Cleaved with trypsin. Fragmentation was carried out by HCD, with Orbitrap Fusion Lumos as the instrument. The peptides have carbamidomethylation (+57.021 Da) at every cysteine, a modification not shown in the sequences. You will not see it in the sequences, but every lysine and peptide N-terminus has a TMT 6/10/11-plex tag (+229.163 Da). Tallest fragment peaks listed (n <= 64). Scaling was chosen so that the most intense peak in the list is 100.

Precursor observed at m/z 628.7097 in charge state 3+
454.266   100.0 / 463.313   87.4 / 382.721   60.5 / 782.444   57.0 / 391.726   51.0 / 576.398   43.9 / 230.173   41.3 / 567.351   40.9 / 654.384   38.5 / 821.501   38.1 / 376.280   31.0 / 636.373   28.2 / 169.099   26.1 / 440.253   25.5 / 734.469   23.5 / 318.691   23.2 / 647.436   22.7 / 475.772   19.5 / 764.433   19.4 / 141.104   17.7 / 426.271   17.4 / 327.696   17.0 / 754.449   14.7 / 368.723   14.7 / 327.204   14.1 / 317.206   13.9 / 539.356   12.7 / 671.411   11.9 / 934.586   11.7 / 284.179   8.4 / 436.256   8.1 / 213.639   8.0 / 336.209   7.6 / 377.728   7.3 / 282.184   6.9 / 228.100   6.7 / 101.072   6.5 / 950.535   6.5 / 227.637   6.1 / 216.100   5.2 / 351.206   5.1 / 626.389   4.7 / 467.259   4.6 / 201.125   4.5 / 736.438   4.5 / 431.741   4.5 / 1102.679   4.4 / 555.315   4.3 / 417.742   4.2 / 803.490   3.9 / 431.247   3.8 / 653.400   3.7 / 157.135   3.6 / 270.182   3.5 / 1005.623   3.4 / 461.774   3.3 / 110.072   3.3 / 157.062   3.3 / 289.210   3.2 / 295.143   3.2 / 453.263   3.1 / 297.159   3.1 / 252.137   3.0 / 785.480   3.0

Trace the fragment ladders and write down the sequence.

Neutral precursor mass: 1883.107 Da, from m/z 628.7097 at charge 3+.

y-ion ladder, read starting at the C-terminus, from H2O plus a proton (19.018):
y1 376.280: +357.262 = K(+229.16)
y2 463.313: +87.033 = S
y3 576.398: +113.085 = L/I
y4 647.436: +71.038 = A
y5 734.469: +87.033 = S
y6 821.501: +87.032 = S
y7 934.586: +113.085 = L/I
y8 1005.623: +71.037 = A
y9 1102.679: +97.056 = P
MH+ - last y ion: 781.44 = residues not identified by this step

b ions read from the N-terminal end; the starting point is a proton (1.007):
b1 317.206: +316.199 = S with the terminal +229.16
b2 454.266: +137.060 = H
b3 567.351: +113.085 = L/I
b4 654.384: +87.033 = S
b5 782.444: +128.060 = Q
b7 950.535: +168.091 = a mass that would fit A + P

The spectrum is assigned to SHISQPALSSAISK, calculated mass 1883.088 Da. Note that the steps do not separate L from I.

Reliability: 99%
Ions assigned: 376.280 (y_1), 463.313 (y_2), 576.398 (y_3), 647.436 (y_4), 734.469 (y_5), 821.501 (y_6), 934.586 (y_7), 1005.623 (y_8), 1102.679 (y_9), 317.206 (b_1), 454.266 (b_2), 227.637 (b_2^2), 567.351 (b_3), 284.179 (b_3^2), 654.384 (b_4), 327.696 (b_4^2), 782.444 (b_5), 391.726 (b_5^2), 440.253 (b_6^2), 950.535 (b_7), 475.772 (b_7^2), 803.490 (y_6-H2O), 436.256 (b_2-H2O), 636.373 (b_4-H2O), 318.691 (b_4-H2O^2), 764.433 (b_5-H2O), 382.721 (b_5-H2O^2), 431.247 (b_6-H2O^2), 431.741 (b_6-NH3^2), 467.259 (b_7-NH3^2), 289.210 (a_1), 426.271 (a_2), 539.356 (a_3), 626.389 (a_4), 754.449 (a_5), 141.104 (internal PA-CO), 169.099 (internal PA), 201.125 (internal IS), 216.100 (internal SQ), 282.184 (internal PAL), 297.159 (internal QPA), 101.072 (Q immonium), 110.072 (H immonium), 230.173 (tag ion)